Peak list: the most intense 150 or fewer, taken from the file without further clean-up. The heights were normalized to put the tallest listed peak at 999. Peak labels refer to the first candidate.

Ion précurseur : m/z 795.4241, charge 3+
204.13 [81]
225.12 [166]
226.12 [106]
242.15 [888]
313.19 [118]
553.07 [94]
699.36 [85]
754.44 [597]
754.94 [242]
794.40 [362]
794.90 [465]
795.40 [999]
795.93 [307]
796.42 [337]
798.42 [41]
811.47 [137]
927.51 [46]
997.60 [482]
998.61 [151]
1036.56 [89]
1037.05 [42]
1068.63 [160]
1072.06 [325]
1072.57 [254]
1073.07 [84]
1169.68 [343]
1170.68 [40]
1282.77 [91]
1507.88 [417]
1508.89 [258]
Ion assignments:
y2: 204.13
y10: 997.60
y11: 1068.63
y12: 1169.68
y13: 1282.77
y15: 1507.88
y15²⁺: 754.44
y16²⁺: 811.47
y18²⁺: 927.51
y21²⁺: 1072.06
b2: 242.15
b3: 313.19
b2-NH3: 225.12
internal PQ: 226.12
y15²⁺+i: 754.94
y21²⁺+i: 1072.57
y21²⁺+2i: 1073.07
y12+i: 1170.68
y15+i: 1508.89
ID: LQASMTMNPQLTAPIAKGDVIGK
How sure: very likely
Other possibilities: none close
PTMs: none | Molecular formula: C103H178N28O32S2 | Calculated mass: 2383.2603 Da | Mass error: -4.1 ppm | Intensity explained: 62% | Bond coverage: 10 of 22 | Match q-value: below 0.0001 | Species: Pseudomonas putida | Measured neutral mass: 2383.250 Da | Order not fixed by the main ion series: L1-Q2, S4-M5, T6-M7, P9-Q10, P14-I21, G22-K23

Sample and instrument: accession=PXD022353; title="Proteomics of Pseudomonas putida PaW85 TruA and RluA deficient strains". The sample was prepared from Pseudomonas putida KT2440. Proteolytic enzyme: trypsin. The measurements were made on LTQ Orbitrap XL.